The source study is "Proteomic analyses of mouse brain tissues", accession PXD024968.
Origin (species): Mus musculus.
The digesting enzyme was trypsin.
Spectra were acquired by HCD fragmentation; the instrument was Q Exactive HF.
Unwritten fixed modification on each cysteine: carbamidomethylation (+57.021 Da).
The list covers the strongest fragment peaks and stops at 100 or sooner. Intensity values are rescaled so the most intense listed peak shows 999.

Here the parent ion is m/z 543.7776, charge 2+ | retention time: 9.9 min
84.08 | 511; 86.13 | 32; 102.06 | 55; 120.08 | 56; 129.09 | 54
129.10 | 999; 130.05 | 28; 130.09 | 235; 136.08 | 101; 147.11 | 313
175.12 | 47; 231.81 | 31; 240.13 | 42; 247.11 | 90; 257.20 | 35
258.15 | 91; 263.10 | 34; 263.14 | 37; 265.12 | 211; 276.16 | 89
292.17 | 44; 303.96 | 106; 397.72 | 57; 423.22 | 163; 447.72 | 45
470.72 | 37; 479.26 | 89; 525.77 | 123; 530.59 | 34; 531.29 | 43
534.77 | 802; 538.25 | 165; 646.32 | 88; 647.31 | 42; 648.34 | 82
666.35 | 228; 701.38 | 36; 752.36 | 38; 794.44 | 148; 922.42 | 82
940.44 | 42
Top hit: EYKKDFEK - near certain, 99%
Mods: none; Error: +1.2 ppm; Intensity explained: 87%; From protein: Nebulin (Neb, A0A571BF58)
Peak identities: 129.10 y1-H2O, 534.77 precursor-H2O++, 84.08 immonium K-NH3, 147.11 y1, 130.09 y1-NH3, 666.35 y5, 265.12 a2, 538.25 y4, 423.22 y3, 794.44 y6, 136.08 immonium Y, 258.15 y2-H2O, 479.26 y7++, 276.16 y2, 646.32 b5-H2O, 648.34 y5-H2O, 922.42 b7-H2O, 397.72 y6++, 120.08 immonium F, 102.06 a1, 292.17 internal-YK, 531.29 b4-H2O, 647.31 b5-NH3, 940.44 b7, 470.72 b7++, 257.20 internal-KK, 263.10 internal-DF